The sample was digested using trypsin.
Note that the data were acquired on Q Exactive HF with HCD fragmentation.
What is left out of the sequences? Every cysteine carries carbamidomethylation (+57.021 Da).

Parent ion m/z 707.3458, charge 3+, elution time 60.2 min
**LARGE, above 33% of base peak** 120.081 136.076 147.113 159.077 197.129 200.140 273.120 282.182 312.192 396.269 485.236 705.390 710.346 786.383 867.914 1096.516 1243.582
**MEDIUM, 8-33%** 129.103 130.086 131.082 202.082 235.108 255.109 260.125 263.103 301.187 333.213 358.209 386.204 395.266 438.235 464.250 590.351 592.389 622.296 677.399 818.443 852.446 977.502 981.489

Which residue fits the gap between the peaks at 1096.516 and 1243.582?
The difference is 147.066, which corresponds to phenylalanine (F), residue mass 147.068.

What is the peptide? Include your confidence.
ASNLYGTGIFDEFDKESVK
Confidence in the match: firm, 99%

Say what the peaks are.
y1+ = 147.113 | y3+ = 333.213 | y5+ = 590.351 | y7+ = 852.446 | y8+ = 981.489 | y9+ = 1096.516 | y10+ = 1243.582 | y10++ = 622.296 | y14++ = 786.383 | y15++ = 867.914 | b2+ = 159.077 | b3+ = 273.120 | b4+ = 386.204 | y1-H2O+ = 129.103 | y1-NH3+ = 130.086 | b3-H2O+ = 255.109 | a2+ = 131.082 | a4+ = 358.209 | internal SN = 202.082 | internal FD-CO = 235.108 | internal FD = 263.103 | imm F = 120.081 | imm Y = 136.076

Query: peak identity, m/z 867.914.
It is y15++ at m/z 867.914: the last 15 residues (YGTGIFDEFDKESVK), charge 2+.